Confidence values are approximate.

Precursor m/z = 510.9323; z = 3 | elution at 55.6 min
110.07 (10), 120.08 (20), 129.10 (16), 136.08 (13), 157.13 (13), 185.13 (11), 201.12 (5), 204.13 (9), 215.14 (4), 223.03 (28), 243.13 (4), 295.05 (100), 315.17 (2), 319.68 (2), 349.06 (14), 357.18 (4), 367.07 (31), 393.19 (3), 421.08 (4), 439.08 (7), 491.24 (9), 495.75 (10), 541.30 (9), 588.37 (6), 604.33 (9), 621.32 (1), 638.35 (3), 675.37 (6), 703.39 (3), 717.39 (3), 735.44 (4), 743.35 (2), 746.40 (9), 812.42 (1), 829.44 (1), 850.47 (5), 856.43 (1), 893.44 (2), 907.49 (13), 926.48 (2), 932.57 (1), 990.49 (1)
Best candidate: LAIENPM(+15.99)AALSAEGK
Conf.: 99%
Formula: C65H111N17O23S
Calculated mass: 1529.7759 Da
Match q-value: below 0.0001
From protein: Sal-like protein 4 (Sall4, Q8BX22)
Residues: 943-957
Order taken from the database: L1-A2, I3-N5, S11-E13, G14-K15
What each peak is:
y1-H2O: 129.10
a2: 157.13
b2: 185.13
y10^2+: 495.75
y5: 491.24
y6: 604.33
y2: 204.13
y8: 746.40
b5: 541.30
y7: 675.37
internal IEN: 357.18
b6: 638.35
y3-H2O: 315.17
y9: 893.44
b6-NH3: 621.32
y10: 990.49
b8: 856.43
y9-CH4SO: 829.44

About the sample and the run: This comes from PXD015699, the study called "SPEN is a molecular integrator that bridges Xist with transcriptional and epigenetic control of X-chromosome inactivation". This one is from Mus musculus. Conditions of this sample: material: nuclear extract; extract: GFP-trap immunoprecipitate. Proteolysis: trypsin. Acquisition details: instrument Q Exactive HF-X, fragmentation HCD.